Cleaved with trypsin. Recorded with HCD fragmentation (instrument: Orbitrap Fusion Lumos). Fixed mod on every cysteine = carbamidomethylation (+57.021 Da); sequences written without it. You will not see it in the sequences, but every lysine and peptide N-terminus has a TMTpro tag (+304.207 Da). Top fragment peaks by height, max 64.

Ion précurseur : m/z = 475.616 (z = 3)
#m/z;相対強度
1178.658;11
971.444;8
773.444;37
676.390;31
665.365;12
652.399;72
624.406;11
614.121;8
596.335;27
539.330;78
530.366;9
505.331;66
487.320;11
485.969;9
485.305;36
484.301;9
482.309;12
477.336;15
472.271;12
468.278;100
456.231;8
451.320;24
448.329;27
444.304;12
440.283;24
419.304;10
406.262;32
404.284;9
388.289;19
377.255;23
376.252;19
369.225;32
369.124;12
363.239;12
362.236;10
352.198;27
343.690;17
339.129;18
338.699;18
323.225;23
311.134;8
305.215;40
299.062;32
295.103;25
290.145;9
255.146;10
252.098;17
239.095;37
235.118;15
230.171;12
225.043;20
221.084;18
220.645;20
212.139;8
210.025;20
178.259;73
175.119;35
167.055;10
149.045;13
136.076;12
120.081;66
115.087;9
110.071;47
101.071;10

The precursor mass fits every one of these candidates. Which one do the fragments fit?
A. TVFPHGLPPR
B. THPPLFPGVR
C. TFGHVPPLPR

A (TVFPHGLPPR). Matched b and y ions stand at 11 for A, 2 for B and 4 for C.

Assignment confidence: confident, 99%
Fragment ions: 175.119: y1; 369.225: y3; 482.309: y4; 539.330: y5; 676.390: y6; 338.699: y6++; 773.444: y7; 406.262: b1; 505.331: b2; 652.399: b3; 472.271: b6++; 255.146: y2-NH3; 352.198: y3-NH3; 487.320: b2-H2O; 477.336: a2; 624.406: a3; 235.118: PH internal; 110.071: imm H; 120.081: imm F; 305.215: intact tag